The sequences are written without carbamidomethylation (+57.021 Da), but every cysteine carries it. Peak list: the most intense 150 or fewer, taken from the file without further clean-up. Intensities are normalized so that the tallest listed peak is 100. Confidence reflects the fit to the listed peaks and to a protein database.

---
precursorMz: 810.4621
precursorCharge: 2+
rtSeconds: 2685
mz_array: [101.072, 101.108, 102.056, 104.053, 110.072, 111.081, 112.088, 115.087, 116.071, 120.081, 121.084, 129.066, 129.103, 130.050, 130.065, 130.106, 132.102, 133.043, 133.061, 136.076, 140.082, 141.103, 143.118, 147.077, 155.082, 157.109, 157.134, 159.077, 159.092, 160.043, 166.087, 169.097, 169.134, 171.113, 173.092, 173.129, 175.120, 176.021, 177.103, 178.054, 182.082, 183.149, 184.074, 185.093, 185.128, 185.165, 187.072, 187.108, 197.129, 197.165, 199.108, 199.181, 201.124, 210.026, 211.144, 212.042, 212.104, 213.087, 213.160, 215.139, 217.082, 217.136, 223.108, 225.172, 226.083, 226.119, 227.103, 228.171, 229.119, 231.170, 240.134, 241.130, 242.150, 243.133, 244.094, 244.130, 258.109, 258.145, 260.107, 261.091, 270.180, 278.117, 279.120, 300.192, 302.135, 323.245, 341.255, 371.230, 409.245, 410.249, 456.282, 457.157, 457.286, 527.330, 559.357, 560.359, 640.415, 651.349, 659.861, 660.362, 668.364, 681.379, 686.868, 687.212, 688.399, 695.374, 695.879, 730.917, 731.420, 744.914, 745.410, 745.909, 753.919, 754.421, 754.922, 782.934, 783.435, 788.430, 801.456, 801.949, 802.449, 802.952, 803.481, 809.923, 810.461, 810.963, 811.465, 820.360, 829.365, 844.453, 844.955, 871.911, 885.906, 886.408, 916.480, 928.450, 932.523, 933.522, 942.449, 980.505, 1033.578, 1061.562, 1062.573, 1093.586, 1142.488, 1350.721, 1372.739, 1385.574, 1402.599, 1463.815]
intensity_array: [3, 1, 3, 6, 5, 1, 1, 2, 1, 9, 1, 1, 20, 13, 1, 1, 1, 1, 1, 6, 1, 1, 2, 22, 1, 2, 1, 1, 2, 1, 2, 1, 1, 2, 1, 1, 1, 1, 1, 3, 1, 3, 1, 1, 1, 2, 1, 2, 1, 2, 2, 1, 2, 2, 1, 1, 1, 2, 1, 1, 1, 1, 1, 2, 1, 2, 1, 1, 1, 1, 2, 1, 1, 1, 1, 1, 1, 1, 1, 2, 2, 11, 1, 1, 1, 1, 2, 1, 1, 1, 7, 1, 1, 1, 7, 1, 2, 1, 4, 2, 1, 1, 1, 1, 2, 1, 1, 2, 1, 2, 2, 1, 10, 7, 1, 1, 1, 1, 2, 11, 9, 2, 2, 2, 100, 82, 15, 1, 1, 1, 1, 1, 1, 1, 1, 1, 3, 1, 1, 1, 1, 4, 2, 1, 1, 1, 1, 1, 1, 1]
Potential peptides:
  RISGLIYEETRAVL [very strong]
Modifications: none
Calculated monoisotopic mass: 1618.9043 Da
Share of listed intensity explained: 55%
Bond coverage: 10 of 13
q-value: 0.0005
Cleavage: one end was not made by the enzyme
Residues the ladder does not order: S3-L5, T10-R11
Fragment ions:
102.056 imm E
112.088 imm R-17
132.102 y1
136.076 imm Y
213.160 y2-18
231.170 y2
240.134 internal-ISG-18
258.145 internal-ISG
371.230 internal-ISGL
527.330 b5
559.357 y5
560.359 y5 isotope
640.415 b6
651.349 b11-17^2
659.861 b11^2
660.362 b11^2 isotope
686.868 b12-17^2
688.399 y6
695.374 b12^2
695.879 b12^2 isotope
744.914 b13^2
745.410 b13^2 isotope
745.909 b13^2 2nd isotope
801.456 precursor-18^2
801.949 precursor-17^2
802.449 precursor-17^2 isotope
802.952 precursor-17^2 2nd isotope
803.481 b7
810.461 precursor^2
810.963 precursor^2 isotope
811.465 precursor^2 2nd isotope
932.523 b8
933.522 b8 isotope
980.505 y8
1061.562 b9
1062.573 b9 isotope
1093.586 y9
1350.721 y12
1463.815 y13

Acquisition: The origin of the sample is Macrostomum lignano. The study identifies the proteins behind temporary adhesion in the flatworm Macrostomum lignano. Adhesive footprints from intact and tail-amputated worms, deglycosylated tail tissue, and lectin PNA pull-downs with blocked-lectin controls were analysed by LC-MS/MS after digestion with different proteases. Sample conditions: strain: DV1; material: tail tissue; extract: deglycosylated. Proteins were digested with Lys-N. Setup: Q Exactive, HCD.